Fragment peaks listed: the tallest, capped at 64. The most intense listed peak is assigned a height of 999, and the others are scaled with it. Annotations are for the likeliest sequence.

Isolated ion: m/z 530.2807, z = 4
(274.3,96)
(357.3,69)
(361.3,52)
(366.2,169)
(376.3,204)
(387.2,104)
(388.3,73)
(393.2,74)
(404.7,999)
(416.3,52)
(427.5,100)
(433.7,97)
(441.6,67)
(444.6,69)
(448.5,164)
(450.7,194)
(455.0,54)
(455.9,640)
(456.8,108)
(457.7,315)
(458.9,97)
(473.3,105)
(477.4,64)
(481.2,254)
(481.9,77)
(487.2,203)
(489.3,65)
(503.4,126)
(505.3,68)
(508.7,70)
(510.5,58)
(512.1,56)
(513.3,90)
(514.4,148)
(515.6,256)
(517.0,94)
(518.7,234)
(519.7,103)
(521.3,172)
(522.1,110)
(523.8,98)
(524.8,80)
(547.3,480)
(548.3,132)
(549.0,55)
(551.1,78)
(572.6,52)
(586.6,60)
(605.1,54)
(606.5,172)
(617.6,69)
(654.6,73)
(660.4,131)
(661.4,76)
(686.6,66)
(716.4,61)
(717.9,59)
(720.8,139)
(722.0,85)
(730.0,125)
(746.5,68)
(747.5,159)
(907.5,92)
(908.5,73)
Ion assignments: 274.3 [y2], 387.2 [y3], 404.7 [b6+++], 455.9 [b4++], 487.2 [b8+++], 547.3 [y4], 548.3 [y4 13C], 606.5 [b6++], 660.4 [y5], 686.6 [b7++], 716.4 [b2], 730.0 [b8++], 747.5 [y6], 907.5 [y7]
Plausible peptides: {"(tmt)-K(tmt)EGHWDC(cam)SIC(cam)LVR": 0.99}
Modifications: a TMT 6/10/11-plex tag on the N-terminus, a TMT 6/10/11-plex tag on K1, carbamidomethylation on C7 and carbamidomethylation on C10
Chemical formula: C86[13C]8H150N24[15N]2O25S2
Precursor error: +1.0 ppm
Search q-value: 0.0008
Order not shown by the fragments: K1-E2, G3-H4, W5-D6, V12-R13

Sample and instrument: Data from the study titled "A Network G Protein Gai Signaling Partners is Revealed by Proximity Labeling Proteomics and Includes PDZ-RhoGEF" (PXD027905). The sample originates from Homo sapiens. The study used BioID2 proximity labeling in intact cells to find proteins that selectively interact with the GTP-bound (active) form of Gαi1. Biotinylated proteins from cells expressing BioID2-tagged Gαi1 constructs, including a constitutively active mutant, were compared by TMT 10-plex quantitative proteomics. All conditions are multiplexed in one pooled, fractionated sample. The protein sample was treated with trypsin for digestion. These are CID spectra acquired on Orbitrap Fusion. MS2 resolution: low (0.5 m/z tolerance).